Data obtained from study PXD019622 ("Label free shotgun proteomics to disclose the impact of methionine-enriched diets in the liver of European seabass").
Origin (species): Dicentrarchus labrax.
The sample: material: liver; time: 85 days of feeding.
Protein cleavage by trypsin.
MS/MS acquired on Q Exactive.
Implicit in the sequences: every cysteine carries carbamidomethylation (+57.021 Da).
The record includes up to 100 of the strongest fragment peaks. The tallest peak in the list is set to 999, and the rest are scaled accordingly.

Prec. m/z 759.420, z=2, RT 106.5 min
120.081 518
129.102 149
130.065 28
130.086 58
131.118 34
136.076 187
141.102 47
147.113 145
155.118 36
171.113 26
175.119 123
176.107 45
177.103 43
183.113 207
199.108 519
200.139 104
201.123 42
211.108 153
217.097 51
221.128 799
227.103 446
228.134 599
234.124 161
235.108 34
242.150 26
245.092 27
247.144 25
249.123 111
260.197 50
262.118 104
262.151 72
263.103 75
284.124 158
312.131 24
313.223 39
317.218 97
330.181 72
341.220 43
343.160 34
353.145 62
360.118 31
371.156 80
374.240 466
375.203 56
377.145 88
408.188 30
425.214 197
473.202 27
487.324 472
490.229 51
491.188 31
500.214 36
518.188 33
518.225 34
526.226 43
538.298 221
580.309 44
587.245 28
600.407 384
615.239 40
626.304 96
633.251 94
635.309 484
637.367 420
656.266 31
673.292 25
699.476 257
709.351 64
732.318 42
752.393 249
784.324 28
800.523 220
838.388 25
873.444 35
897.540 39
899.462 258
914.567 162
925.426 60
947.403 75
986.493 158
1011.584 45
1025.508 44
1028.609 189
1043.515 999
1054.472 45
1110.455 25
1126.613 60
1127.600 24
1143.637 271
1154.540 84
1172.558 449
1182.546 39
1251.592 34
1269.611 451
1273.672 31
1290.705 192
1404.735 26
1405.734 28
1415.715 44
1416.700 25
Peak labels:
y1 +K 147.113
y2 +L 260.197
y3 +G 317.218
y4 +G 374.240
y5 +L 487.324
y6 +I 600.407
y7 +V 699.476
y8 +T 800.523
y9 +N 914.567
y10 +N 1028.609
y11 +D 1143.637
y12 +F 1290.705
b2 +IN 228.134
b3 +F 375.203
b4 +D 490.229
y1-H2O 129.102
y1-NH3 130.086
y9-NH3 897.540
y10-NH3 1011.584
y11-NH3 1126.613
y12-NH3 1273.672
b2-NH3 211.108
b4-NH3 473.202
b5-NH3 587.245
a2 200.139
internal ILGG 341.220
internal NFD 377.145
internal NFDN 491.188
imm. F 120.081
Top hit: INFDNNTVILGGLK (confident)
Elemental formula: C68H112N18O21 | Bond coverage: 12 of 13 | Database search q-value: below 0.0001 | Order not fixed by the main ion series: I1-N2